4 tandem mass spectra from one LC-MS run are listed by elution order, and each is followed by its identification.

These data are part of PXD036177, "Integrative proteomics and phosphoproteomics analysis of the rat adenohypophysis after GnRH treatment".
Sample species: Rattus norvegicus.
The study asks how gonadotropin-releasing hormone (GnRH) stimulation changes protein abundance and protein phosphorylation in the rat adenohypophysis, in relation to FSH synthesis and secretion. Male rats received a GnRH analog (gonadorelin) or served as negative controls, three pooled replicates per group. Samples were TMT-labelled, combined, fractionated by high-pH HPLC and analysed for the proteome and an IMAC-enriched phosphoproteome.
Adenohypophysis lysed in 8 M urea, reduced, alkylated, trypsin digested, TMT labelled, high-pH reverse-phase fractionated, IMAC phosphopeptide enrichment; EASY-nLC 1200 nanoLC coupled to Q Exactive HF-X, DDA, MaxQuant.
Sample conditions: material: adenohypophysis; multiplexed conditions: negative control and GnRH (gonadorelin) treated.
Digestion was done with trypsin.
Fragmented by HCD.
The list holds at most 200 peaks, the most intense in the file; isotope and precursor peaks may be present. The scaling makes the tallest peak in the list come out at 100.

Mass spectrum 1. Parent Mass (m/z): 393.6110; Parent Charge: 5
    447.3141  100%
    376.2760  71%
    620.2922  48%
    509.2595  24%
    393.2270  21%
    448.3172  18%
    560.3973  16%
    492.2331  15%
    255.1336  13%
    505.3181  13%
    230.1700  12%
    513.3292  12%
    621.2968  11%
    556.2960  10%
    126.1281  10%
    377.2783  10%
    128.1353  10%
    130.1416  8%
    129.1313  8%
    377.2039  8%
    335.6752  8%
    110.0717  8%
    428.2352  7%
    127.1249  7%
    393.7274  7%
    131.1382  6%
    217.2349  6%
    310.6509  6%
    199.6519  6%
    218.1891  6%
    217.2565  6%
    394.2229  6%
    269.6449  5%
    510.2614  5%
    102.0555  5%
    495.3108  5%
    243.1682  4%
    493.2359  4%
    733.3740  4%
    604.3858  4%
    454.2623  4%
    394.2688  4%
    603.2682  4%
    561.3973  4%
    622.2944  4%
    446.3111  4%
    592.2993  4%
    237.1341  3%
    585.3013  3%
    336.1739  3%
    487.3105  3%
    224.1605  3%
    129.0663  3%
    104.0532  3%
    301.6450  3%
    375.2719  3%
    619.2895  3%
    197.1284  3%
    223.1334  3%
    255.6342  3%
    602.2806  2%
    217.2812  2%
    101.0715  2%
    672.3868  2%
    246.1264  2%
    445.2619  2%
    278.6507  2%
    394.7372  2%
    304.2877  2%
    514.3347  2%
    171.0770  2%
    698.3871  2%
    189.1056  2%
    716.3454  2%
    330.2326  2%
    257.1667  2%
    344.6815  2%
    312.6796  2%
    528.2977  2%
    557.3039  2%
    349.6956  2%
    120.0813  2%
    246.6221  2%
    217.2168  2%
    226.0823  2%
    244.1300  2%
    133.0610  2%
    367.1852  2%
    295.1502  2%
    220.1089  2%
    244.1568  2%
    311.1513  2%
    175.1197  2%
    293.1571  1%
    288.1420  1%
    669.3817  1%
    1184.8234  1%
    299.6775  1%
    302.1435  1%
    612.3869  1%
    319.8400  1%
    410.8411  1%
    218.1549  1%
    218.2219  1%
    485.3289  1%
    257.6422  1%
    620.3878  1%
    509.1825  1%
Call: [+229.1629]-SHMIPENEFHHK[+229.1629]
P(correct): 0.90
Formula: C82[13C]8H136N22[15N]2O23S
Theoretical neutral mass: 1963.0140 Da
Backbone bonds with an ion: 5 of 11
Fragment matches:
* 376.28 = y1+
* 230.17 = tag ion
* 513.33 = y2+
* 126.13 = reporter ion
* 377.28 = y1+ iso1
* 128.14 = reporter ion
* 130.14 = reporter ion
* 129.13 = reporter ion
* 110.07 = imm(H)
* 127.12 = reporter ion
* 131.14 = reporter ion
* 102.06 = imm(E)
* 454.26 = b2+
* 585.30 = b3+
* 104.05 = imm(M)
* 514.33 = y2+ iso1
* 698.39 = b4+
* 257.17 = y2++
* 349.70 = b4++
* 120.08 = imm(F)
* 293.16 = b3++

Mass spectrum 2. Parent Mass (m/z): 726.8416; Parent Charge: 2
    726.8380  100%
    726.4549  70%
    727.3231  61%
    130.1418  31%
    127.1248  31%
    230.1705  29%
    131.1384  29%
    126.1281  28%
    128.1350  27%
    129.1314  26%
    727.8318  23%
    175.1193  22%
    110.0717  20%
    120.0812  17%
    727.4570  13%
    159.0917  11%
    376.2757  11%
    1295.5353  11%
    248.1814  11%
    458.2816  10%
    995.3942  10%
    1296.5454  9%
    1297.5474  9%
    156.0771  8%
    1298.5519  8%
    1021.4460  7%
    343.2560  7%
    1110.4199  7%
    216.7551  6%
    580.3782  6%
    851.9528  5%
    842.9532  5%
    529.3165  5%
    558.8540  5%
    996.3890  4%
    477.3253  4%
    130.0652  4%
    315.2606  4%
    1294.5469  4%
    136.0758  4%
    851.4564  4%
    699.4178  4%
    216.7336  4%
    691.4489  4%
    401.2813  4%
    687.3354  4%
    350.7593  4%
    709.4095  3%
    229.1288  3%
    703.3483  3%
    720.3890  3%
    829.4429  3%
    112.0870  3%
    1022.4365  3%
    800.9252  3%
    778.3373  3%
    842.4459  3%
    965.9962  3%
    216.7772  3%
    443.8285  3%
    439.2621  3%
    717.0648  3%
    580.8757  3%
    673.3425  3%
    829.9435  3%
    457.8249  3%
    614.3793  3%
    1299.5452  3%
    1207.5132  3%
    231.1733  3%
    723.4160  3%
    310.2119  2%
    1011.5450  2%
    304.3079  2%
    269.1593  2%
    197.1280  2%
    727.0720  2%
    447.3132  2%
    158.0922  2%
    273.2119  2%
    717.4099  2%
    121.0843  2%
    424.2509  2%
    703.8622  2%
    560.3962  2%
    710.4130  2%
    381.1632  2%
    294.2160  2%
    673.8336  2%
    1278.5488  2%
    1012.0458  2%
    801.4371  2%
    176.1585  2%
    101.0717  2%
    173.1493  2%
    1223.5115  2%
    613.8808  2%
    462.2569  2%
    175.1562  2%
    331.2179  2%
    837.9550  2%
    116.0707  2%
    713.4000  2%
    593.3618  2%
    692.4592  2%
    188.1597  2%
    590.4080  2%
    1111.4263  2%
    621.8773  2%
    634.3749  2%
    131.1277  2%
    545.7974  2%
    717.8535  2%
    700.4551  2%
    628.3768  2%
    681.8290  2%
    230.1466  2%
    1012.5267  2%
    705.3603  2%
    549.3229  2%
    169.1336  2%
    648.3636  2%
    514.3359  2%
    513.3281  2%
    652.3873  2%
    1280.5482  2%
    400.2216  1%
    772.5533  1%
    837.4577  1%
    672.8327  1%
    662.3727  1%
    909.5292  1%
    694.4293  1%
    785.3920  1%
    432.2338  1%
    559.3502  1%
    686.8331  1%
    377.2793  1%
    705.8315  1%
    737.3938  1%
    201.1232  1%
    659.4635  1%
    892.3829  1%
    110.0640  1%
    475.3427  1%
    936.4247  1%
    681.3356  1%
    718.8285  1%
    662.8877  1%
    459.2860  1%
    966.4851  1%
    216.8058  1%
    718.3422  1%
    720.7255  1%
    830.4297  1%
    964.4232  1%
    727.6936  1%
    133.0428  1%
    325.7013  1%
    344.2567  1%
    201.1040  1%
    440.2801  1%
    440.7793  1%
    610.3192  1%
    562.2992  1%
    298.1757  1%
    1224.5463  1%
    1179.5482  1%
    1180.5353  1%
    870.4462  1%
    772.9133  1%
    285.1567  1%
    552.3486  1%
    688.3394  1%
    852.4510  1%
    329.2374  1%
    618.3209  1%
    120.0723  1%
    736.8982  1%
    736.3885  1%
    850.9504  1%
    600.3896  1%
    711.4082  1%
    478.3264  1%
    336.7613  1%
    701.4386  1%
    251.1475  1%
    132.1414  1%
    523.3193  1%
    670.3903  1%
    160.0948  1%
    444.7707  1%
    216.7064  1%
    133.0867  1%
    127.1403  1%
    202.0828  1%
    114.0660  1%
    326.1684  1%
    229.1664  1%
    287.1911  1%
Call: [+229.1629]-IDC[+57.0215]C[+57.0215]WGWAR
P(correct): 0.99
Formula: C61[13C]4H94N17[15N]O16S2
Theoretical neutral mass: 1451.6641 Da
Backbone bonds with an ion: 8 of 8
Fragment matches:
* 726.84 = prec++
* 130.14 = reporter ion
* 127.12 = reporter ion
* 230.17 = tag ion
* 131.14 = reporter ion
* 126.13 = reporter ion
* 128.14 = reporter ion
* 129.13 = reporter ion
* 175.12 = y1+
* 159.09 = imm(W)
* 458.28 = b2+
* 995.39 = y7+
* 1021.45 = b6+
* 343.26 = b1+
* 1110.42 = y8+
* 996.39 = y7+ iso1
* 315.26 = a1+
* 229.13 = y2-NH3+
* 112.09 = imm(R-NH3)
* 778.34 = b4+
* 1207.51 = b7+
* 231.17 = tag ion iso1
* 158.09 = y1-NH3+
* 1278.55 = b8+
* 1111.43 = y8+ iso1
* 432.23 = y3+
* 936.42 = a5+
* 459.29 = b2+ iso1
* 964.42 = b5+
* 133.04 = imm(C(cam))
* 344.26 = b1+ iso1
* 618.32 = b3+
* 132.14 = reporter ion iso1
* 160.09 = imm(W) iso1

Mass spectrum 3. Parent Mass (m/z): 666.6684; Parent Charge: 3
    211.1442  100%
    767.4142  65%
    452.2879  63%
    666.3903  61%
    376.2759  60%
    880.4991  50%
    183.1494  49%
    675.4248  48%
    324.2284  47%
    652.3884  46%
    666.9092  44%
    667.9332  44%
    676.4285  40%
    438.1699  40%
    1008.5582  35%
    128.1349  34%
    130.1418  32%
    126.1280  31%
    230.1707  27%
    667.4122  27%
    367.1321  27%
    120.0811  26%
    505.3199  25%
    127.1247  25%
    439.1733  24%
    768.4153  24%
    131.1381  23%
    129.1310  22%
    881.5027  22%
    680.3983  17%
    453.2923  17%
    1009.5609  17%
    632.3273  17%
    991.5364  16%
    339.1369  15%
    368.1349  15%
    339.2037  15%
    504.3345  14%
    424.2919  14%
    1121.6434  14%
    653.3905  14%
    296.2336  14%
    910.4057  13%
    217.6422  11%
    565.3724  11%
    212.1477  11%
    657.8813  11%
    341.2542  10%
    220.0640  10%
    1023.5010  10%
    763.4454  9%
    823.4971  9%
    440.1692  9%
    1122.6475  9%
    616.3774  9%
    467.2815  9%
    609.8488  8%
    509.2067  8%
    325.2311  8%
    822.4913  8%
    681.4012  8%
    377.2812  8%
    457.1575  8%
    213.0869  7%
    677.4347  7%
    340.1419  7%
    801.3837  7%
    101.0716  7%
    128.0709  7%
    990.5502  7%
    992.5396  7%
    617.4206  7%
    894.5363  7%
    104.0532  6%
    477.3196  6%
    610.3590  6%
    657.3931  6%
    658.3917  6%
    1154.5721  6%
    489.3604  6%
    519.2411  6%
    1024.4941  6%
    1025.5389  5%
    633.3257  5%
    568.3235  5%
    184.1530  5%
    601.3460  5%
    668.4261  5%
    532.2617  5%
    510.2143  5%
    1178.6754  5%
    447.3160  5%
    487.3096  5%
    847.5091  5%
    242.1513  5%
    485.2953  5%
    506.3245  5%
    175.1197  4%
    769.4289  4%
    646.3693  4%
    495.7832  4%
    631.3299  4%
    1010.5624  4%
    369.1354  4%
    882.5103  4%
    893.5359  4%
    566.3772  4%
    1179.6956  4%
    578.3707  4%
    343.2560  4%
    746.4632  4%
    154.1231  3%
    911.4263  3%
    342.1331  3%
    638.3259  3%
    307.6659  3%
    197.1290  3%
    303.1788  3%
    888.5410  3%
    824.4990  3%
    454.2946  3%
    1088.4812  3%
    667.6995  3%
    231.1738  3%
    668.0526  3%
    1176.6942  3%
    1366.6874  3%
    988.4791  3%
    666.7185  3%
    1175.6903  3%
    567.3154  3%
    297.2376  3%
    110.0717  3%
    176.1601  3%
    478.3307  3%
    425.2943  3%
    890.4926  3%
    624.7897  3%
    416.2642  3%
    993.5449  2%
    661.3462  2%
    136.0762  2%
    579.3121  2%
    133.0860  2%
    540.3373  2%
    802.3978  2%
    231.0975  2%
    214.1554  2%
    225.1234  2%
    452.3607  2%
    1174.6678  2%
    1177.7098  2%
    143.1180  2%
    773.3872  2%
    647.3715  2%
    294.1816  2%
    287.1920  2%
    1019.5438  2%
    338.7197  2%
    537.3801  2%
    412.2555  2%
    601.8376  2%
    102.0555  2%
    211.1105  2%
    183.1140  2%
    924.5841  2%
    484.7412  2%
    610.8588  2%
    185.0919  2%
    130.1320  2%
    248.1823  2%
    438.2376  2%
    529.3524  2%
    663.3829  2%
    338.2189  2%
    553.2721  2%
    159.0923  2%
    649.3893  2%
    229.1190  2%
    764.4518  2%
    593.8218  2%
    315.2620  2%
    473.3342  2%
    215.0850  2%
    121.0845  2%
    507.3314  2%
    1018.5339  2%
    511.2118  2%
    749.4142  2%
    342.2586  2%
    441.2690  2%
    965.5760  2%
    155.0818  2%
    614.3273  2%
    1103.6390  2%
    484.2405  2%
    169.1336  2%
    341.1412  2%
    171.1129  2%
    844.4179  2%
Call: [+229.1629]-GPTM[+15.9949]PDEDFFSLIQR
P(correct): 0.90
Formula: C86[13C]4H137N20[15N]O28S
Theoretical neutral mass: 1996.9767 Da
Backbone bonds with an ion: 12 of 14
Fragment matches:
* 128.13 = reporter ion
* 130.14 = reporter ion
* 126.13 = reporter ion
* 230.17 = tag ion
* 120.08 = imm(F)
* 127.12 = reporter ion
* 131.14 = reporter ion
* 129.13 = reporter ion
* 632.33 = b4+
* 763.45 = y6+
* 616.38 = y5+
* 467.28 = b3-H2O+
* 101.07 = imm(Q)
* 104.05 = imm(M)
* 1154.57 = y9+
* 1025.54 = y8+
* 633.33 = b4+ iso1
* 485.30 = b3+
* 175.12 = y1+
* 303.18 = y2+
* 1088.48 = b8+
* 231.17 = tag ion iso1
* 1366.69 = y11+
* 416.26 = y3+
* 287.19 = b1+
* 102.06 = imm(E)
* 130.13 = reporter ion
* 529.35 = y4+
* 764.45 = y6+ iso1
* 121.08 = imm(F) iso1
* 614.33 = b4-H2O+
* 844.42 = b6+

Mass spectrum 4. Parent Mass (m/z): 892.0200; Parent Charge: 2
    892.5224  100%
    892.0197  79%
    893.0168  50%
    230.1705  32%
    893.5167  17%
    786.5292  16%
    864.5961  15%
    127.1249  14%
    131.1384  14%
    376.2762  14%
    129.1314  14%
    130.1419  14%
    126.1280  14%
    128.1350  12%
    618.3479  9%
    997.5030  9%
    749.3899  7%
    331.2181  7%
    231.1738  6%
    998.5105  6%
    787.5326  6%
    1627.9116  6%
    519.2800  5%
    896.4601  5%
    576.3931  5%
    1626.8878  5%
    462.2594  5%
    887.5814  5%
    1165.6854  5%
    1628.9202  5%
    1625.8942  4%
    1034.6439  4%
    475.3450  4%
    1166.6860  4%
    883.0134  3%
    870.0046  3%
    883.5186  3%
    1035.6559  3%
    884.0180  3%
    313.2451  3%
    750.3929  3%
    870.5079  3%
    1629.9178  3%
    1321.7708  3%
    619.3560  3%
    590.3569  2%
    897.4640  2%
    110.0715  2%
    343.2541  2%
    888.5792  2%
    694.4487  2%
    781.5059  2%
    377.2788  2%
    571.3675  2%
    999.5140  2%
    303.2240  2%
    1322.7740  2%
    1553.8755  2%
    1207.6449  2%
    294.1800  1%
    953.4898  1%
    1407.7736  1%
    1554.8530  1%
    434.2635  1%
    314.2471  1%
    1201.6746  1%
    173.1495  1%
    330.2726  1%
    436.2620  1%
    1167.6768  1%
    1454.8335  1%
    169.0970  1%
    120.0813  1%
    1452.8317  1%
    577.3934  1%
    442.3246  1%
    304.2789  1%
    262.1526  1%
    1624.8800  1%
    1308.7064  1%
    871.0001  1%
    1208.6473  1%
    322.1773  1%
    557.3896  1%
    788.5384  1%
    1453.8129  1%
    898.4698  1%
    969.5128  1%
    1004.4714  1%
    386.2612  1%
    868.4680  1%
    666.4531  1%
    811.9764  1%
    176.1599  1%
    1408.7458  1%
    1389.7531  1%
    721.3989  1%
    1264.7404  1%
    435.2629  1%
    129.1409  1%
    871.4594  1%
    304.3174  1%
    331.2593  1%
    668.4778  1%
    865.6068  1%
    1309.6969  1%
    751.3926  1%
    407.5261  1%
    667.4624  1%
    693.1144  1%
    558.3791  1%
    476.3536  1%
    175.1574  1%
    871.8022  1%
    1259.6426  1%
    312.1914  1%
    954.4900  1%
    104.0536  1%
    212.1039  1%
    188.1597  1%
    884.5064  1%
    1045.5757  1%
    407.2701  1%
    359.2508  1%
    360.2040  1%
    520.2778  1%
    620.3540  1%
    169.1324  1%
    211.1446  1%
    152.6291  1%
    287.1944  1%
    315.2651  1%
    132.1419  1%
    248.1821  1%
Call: [+229.1629]-TMGVMFTPLTVK[+229.1629]
P(correct): 0.99
Formula: C76[13C]8H141N15[15N]2O20S2
Theoretical neutral mass: 1782.0189 Da
Backbone bonds with an ion: 10 of 11
Fragment matches:
* 892.52 = prec++ iso1
* 892.02 = prec++
* 893.02 = prec++ iso2
* 230.17 = tag ion
* 893.52 = prec++ iso3
* 786.53 = y5+
* 127.12 = reporter ion
* 131.14 = reporter ion
* 376.28 = y1+
* 129.13 = reporter ion
* 130.14 = reporter ion
* 126.13 = reporter ion
* 128.14 = reporter ion
* 618.35 = b4+
* 997.50 = b7+
* 749.39 = b5+
* 331.22 = b1+
* 231.17 = tag ion iso1
* 998.51 = b7+ iso1
* 787.53 = y5+ iso1
* 519.28 = b3+
* 896.46 = b6+
* 576.39 = y3+
* 462.26 = b2+
* 887.58 = y6+
* 1165.69 = y8+
* 1034.64 = y7+
* 475.35 = y2+
* 1166.69 = y8+ iso1
* 883.01 = prec-H2O++
* 883.52 = prec-H2O++ iso1
* 1035.66 = y7+ iso1
* 884.02 = prec-H2O++ iso2
* 750.39 = b5+ iso1
* 1321.77 = y10+
* 619.36 = b4+ iso1
* 590.36 = a4+
* 897.46 = b6+ iso1
* 888.58 = y6+ iso1
* 377.28 = y1+ iso1
* 999.51 = b7+ iso2
* 303.22 = a1+
* 1322.77 = y10+ iso1
* 1207.64 = b9+
* 294.18 = internal-TPL-H2O
* 1407.77 = b11+
* 434.26 = a2+
* 120.08 = imm(F)
* 1452.83 = y11+
* 577.39 = y3+ iso1
* 1208.65 = b9+ iso1
* 788.54 = y5+ iso2
* 898.47 = b6+ iso2
* 969.51 = a7+
* 868.47 = a6+
* 1389.75 = b11-H2O+
* 721.40 = a5+
* 129.14 = reporter ion
* 751.39 = b5+ iso2
* 558.38 = y3-H2O+
* 312.19 = internal-TPL
* 104.05 = imm(M)
* 359.25 = y1-NH3+
* 620.35 = b4+ iso2
* 211.14 = internal-PL
* 132.14 = reporter ion iso1